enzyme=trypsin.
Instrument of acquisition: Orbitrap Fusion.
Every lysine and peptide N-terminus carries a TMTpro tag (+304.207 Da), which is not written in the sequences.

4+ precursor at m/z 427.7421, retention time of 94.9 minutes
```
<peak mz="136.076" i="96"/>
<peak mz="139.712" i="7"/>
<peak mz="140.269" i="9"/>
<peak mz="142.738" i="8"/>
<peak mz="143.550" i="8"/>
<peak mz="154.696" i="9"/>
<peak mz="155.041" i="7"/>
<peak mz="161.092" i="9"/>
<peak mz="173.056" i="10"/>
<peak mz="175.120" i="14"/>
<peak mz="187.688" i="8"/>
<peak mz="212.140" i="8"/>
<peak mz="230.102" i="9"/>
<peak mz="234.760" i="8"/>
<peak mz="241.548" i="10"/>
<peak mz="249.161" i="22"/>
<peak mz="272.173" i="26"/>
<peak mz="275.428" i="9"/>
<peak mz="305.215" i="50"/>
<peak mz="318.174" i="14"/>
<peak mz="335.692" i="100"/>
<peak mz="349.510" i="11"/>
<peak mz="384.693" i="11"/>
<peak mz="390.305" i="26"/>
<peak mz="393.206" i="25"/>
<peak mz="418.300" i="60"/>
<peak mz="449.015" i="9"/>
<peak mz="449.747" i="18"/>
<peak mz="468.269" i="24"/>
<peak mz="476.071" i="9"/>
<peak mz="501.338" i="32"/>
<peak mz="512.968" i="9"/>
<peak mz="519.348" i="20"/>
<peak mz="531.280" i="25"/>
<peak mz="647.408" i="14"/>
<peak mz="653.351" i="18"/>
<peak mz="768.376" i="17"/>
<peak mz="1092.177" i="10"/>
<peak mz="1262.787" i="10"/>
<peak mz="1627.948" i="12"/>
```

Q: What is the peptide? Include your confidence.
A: LTQYIDGQGRPR
Match probability: 0.99

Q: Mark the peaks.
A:
y6(2+) 335.692
immonium Y 136.076
b1 418.300
cleaved tag 305.215
b2-H2O 501.338
y2 272.173
a1 390.305
y7(2+) 393.206
y9(2+) 531.280
y4-NH3 468.269
b2 519.348
y6-NH3 653.351
y8(2+) 449.747
y7-NH3 768.376
b3 647.408
y1 175.120
y7-NH3(2+) 384.693
internal DG 173.056

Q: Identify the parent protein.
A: Calcium/calmodulin-dependent protein kinase type II subunit beta (Camk2b, P28652), residues 498 to 509; number of other genes with the same peptide: 1.

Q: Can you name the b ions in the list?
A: b1, b2 and b3.

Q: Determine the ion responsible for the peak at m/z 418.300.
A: m/z 418.300 is due to b1, that is, the first residue (L), charge 1+.